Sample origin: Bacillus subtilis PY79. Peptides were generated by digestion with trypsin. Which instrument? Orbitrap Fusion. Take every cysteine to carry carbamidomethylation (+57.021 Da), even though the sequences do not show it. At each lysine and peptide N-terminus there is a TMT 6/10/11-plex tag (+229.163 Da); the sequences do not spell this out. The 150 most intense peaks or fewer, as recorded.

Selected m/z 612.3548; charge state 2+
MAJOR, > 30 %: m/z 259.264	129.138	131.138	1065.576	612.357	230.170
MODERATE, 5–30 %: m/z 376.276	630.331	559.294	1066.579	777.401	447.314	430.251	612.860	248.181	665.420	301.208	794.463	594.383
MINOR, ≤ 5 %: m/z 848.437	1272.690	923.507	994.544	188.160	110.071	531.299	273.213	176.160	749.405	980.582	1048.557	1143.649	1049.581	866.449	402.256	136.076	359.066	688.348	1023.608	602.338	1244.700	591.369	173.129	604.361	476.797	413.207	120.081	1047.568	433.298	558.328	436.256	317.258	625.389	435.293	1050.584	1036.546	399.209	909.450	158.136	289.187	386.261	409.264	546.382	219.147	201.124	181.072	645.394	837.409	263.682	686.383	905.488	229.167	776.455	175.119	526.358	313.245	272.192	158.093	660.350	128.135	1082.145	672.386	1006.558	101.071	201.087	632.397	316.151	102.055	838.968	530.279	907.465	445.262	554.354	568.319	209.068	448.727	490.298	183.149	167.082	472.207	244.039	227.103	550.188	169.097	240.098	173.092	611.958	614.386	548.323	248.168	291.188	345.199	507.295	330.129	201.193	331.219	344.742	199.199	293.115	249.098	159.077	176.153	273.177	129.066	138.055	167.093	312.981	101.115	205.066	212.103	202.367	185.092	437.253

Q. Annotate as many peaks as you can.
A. 102.055 imm(E); 120.081 imm(F); 128.135 tag reporter; 129.138 tag reporter; 131.138 tag reporter; 230.170 intact tag; 273.213 a1; 301.208 b1; 330.129 internal EEA; 376.276 y1; 402.256 a2; 430.251 b2; 447.314 y2; 531.299 a3; 559.294 b3; 594.383 y3; 602.338 a4; 612.357 precursor^2; 612.860 precursor^2+i; 630.331 b4; 665.420 y4; 749.405 a5; 776.455 y5-H2O; 777.401 b5; 794.463 y5; 848.437 b6; 905.488 y6-H2O; 923.507 y6

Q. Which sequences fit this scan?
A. AEEAFAK, probability 0.99

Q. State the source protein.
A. Orotate phosphoribosyltransferase (pyrE, P25972), residues 163 to 169.